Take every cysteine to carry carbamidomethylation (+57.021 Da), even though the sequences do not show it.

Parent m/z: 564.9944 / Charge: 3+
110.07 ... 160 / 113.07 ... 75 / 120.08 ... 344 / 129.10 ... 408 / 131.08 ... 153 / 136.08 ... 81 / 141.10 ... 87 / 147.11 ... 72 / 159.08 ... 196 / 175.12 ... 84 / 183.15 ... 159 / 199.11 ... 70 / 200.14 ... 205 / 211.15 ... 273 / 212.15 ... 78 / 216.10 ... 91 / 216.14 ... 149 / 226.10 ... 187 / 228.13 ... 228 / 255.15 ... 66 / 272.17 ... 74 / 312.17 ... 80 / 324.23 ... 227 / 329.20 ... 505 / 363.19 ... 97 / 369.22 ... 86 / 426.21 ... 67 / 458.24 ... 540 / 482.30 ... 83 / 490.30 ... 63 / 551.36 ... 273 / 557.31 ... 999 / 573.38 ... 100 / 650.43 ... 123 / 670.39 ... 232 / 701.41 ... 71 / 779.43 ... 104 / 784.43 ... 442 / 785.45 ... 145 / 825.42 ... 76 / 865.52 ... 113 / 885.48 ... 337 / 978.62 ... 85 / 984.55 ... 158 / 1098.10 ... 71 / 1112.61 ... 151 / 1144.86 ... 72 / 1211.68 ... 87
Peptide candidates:
1. GTPLIVQVTNIVEGPR - 0.99
Modified residues: none
Matched intensity: 67%
Bond coverage: 13 of 15
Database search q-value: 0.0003
Species: Pogona vitticeps
Assignments:
175.12: y1
272.17: y2
329.20: y3
458.24: y4
557.31: y5
670.39: y6
784.43: y7
885.48: y8
984.55: y9
1112.61: y10
1211.68: y11
159.08: b2
369.22: b4
482.30: b5
255.15: y2-NH3
312.17: y3-NH3
131.08: a2
228.13: a3
183.15: internal PL-CO
199.11: internal TP
211.15: internal PL
216.10: internal TN
324.23: internal PLI
551.36: internal PLIVQ
650.43: internal PLIVQV
212.15: internal PL M+1

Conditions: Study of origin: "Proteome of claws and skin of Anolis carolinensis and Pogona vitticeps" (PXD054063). Species in the dataset: Anolis carolinensis and Pogona vitticeps. Conditions of this sample: material: back skin. Digestion was done with trypsin. The mass spectrometer used was Orbitrap Exploris 480, with HCD as the fragmentation method.